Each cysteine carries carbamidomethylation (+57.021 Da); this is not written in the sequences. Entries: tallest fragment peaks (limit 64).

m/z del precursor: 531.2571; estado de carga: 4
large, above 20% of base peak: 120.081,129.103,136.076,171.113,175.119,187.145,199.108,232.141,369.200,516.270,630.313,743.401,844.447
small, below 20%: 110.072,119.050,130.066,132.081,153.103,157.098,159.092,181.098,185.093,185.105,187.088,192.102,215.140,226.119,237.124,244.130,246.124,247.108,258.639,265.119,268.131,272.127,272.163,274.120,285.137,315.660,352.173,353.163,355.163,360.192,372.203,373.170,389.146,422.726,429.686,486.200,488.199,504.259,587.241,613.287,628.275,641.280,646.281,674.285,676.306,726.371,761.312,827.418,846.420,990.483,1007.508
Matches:
#1 TPSWDKEN[Deamidated]GVYTLNFHGR (confident)
PTMs: deamidation on N8
Calculated monoisotopic mass: 2120.9916 Da
Precursor error: +3.6 ppm
Bond coverage: 9 of 17
Protein match: Tubby-related protein 2 (TULP2, O00295)
Precursor neutral mass: 2120.999 Da
Marked peaks:
Imm-H: 110.072
Imm-F: 120.081
int GV-CO: 129.103
Imm-Y: 136.076
int GV: 157.098
Imm-W: 159.092
a2: 171.113
y1: 175.119
b2-H2O: 181.098
int PS: 185.093
y3++: 185.105
int TL-CO: 187.145
b2: 199.108
int TL: 215.140
y2: 232.141
int YT-CO: 237.124
int DK: 244.130
int SW-CO: 246.124
int YT-H2O: 247.108
y4++: 258.639
int YT: 265.119
b3-H2O: 268.131
int N[Deamidated]GV: 272.127
int SW: 274.120
int FH: 285.137
y5++: 315.660
y3-NH3: 352.173
y3: 369.200
y6++: 372.203
int SWD: 389.146
y7++: 422.726
int PSWD: 486.200
int DKEN[Deamidated]: 488.199
y8++: 504.259
y4: 516.270
y5-NH3: 613.287
y5: 630.313
y6-NH3: 726.371
y6: 743.401
y7-NH3: 827.418
y7: 844.447
y8-NH3: 990.483
y8: 1007.508

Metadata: Species of origin: Homo sapiens. Proteolysis: trypsin. Fragmentation mode: HCD.